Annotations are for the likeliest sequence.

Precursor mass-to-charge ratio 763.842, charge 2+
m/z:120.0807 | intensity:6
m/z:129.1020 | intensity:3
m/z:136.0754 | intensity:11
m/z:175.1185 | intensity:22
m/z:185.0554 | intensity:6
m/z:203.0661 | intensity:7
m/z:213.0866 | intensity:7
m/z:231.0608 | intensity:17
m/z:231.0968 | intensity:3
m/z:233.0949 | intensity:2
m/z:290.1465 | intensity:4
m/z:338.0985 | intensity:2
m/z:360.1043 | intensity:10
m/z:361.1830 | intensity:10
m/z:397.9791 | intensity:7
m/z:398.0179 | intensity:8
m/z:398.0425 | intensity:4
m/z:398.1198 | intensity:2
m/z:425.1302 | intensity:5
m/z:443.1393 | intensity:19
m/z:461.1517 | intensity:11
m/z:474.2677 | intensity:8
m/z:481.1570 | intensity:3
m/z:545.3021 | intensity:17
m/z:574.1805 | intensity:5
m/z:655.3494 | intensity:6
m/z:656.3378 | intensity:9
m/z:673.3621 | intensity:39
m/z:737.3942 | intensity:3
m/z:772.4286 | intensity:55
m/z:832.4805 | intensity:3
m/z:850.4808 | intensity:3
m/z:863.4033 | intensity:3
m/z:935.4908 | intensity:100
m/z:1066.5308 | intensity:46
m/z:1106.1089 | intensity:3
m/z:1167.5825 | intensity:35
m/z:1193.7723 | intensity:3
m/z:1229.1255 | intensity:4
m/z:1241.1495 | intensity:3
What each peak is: {"y1": 175.1185, "y2": 290.1465, "y3": 361.1830, "y4": 474.2677, "y5": 545.3021, "y6": 673.3621, "y7": 772.4286, "y8": 935.4908, "y9": 1066.5308, "y10": 1167.5825, "b2": 231.0608, "b3": 360.1043, "b4": 461.1517, "y6-H2O": 655.3494, "y6-NH3": 656.3378, "b4-H2O": 443.1393, "b5-H2O": 574.1805, "a2": 203.0661, "internal ET-H2O": 213.0866, "internal ET": 231.0968, "internal TM": 233.0949, "imm. Y": 136.0754}
Leading candidate: DDETMYVQALADR (0.99)
Modified residues: none; Monoisotopic mass: 1525.6719 Da; Backbone bonds with an ion: 11 of 12; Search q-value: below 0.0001; Precursor neutral mass: 1525.669 Da; Order not shown by the fragments: none

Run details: Organism of origin: Schistosoma mansoni. Proteins were proteolysed with trypsin. MS used: Q Exactive HF.